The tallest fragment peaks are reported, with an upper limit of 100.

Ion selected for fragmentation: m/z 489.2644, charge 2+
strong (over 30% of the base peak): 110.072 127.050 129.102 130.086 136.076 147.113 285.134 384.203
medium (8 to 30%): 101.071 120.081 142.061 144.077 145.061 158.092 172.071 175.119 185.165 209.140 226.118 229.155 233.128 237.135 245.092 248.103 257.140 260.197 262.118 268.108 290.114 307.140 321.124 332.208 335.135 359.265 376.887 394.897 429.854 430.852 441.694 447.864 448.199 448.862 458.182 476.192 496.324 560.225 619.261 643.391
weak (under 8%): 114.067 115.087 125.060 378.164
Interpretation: (+57.02)-NYFHVLK
Probability: 85%
Lower-ranked matches: something unlisted [15%]
Precursor error: +1.2 ppm
Intensity explained: 60%
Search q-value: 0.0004
Source protein: Odorant-binding protein (Obp1f, P08937)
Protein positions: 102-108
Organism: Rattus norvegicus
Precursor neutral mass: 976.514 Da
Ion assignments: immonium H 110.072; immonium Y 136.076; int(FH) 285.134; y1-H2O 129.102; y1 147.113; y1-NH3 130.086; int(FHV) 384.203; immonium F 120.081; a1 144.077; a2 307.140; y2 260.197; int(HV) 237.135; int(HV-CO) 209.140; b1 172.071; int(YFH) 448.199; y5 643.391; y3 359.265; y4 496.324; b2 335.135; b4 619.261; int(FH-CO) 257.140

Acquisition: The sample is from Rattus norvegicus. Recorded for this sample: method: nanoLC-MS/MS, data-dependent acquisition, label-free. Digested with trypsin.